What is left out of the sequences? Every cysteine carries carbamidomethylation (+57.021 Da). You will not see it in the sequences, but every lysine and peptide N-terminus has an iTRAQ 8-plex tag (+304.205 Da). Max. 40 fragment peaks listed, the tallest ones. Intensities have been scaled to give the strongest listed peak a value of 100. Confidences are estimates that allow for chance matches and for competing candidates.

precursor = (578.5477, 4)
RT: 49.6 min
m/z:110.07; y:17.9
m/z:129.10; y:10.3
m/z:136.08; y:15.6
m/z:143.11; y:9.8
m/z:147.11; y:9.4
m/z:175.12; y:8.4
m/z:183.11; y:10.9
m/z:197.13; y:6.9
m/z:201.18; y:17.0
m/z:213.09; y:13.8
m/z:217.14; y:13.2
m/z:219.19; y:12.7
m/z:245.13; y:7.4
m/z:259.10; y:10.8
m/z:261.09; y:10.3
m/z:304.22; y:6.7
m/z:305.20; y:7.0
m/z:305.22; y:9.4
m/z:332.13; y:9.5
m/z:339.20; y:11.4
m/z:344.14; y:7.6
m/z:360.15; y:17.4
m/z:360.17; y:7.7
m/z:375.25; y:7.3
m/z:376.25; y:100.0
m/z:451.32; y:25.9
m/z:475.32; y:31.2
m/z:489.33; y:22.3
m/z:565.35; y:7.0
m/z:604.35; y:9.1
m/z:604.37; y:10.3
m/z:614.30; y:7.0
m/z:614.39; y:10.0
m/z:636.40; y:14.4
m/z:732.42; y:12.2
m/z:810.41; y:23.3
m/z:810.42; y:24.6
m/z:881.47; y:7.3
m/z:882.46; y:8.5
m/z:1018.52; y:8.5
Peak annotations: y1 175.12 | y4 614.30 | y6 810.41 | y7 881.47 | y8 1018.52 | b1 376.25 | b2 475.32 | b3 604.35 | b4 732.42 | internal ME 261.09 | internal MEA 332.13 | Imm-H 110.07 | Imm-Y 136.08
Rank 1: AVEQVMEAMHAPVYFER
Chance of being right: 99%
Could also be: none
Elemental formula: C96[13C]7H159N26[15N]O29S2 | Calculated mass: 2310.1444 Da | Matched intensity: 45% | Residues whose order the peaks leave open: V5-M9, P12-V13, Y14-E16

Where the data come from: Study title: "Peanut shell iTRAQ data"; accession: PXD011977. Organism: Arachis hypogaea. The proteins had been digested by trypsin. MS used: TripleTOF 5600.